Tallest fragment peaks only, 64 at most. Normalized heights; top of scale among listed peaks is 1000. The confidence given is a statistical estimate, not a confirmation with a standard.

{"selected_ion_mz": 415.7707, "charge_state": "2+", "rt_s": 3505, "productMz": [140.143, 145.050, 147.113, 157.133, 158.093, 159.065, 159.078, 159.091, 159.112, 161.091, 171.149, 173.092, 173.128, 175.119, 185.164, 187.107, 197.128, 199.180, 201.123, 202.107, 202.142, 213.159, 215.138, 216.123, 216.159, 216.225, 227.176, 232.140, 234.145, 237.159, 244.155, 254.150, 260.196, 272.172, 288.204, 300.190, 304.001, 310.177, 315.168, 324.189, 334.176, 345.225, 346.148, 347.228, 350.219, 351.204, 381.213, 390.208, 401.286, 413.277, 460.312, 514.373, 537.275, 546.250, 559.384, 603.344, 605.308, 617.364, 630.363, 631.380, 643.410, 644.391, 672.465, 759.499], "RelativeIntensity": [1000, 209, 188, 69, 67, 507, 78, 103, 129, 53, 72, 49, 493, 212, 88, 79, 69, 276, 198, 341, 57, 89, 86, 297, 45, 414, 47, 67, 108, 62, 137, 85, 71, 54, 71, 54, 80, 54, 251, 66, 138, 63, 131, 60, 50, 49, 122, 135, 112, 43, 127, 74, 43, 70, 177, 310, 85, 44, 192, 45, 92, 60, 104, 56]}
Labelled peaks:
y1 147.11
b2 159.08
y2 234.15
b3-H2O 254.15
y3 347.23
y4 460.31
y5 559.38
y6 672.47
y7 759.50
Putative peptide: ASLVLLSK (very likely)
Modifications: none | Formula: C38H71N9O11 | Precursor error: -0.5 ppm | Intensity explained: 11% | Cleavages seen: 7 of 7 | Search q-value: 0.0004 | Protein match: Regulatory factor X1 (RFX1, E1BP11) | Location: 722-729

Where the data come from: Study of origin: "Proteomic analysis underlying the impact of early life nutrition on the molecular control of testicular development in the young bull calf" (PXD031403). The sample was obtained from Bos taurus. The sample: material: testes parenchyma. Protease for the digest: trypsin. Data were collected with HCD fragmentation on Q Exactive.